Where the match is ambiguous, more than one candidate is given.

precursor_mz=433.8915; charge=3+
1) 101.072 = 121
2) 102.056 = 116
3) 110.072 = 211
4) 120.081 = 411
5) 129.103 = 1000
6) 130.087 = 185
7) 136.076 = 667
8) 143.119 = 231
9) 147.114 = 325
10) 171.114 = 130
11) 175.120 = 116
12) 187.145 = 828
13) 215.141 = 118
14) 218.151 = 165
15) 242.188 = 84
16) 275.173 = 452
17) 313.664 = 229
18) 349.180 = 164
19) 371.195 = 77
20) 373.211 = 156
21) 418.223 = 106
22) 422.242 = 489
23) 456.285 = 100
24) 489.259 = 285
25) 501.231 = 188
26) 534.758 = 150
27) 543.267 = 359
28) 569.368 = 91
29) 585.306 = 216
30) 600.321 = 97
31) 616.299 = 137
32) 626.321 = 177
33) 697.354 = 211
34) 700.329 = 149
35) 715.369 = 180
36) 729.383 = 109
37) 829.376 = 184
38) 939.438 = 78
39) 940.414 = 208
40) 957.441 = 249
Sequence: TLKQEDYFGAK
Estimated confidence: 0.99
Mods: none | Molecular formula: C59H90N14O19 | Theoretical neutral mass: 1298.6507 Da | Share of listed intensity explained: 75% | Bonds covered: 9 of 10 | Stretches of unproven order: T1-L2
Interpreted peaks: immonium Q = 101.072; immonium E = 102.056; immonium F = 120.081; y1-H2O = 129.103; y1-NH3 = 130.087; immonium Y = 136.076; y1 = 147.114; a2 = 187.145; b2 = 215.141; y2 = 218.151; y3 = 275.173; b6-H2O++ = 349.180; y4 = 422.242; internal-KQED = 501.231; y9-NH3++ = 534.758; y9++ = 543.267; y5 = 585.306; b6-H2O = 697.354; y6 = 700.329; b6 = 715.369; y7 = 829.376; y8-NH3 = 940.414; y8 = 957.441
Probable co-eluting peptide: IKDVIIENPEK, 3+, precursor 433.25. Ions: b2 = 242.188; y3 = 373.211; b4 = 456.285; b5 = 569.368; y5 = 616.299; y6 = 729.383

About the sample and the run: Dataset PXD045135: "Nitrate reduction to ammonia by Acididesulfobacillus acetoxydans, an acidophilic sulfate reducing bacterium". Species sampled: Acididesulfobacillus acetoxydans. The sample: strain: DSM 29876; material: cells; medium: anoxic basal medium with glycerol and yeast extract; time: mid-exponential phase; treatment: sulfate as electron acceptor (20 mM sulfate). Proteolytic enzyme: trypsin. The fragmentation method was HCD, and the measurements were made on Orbitrap Exploris 480.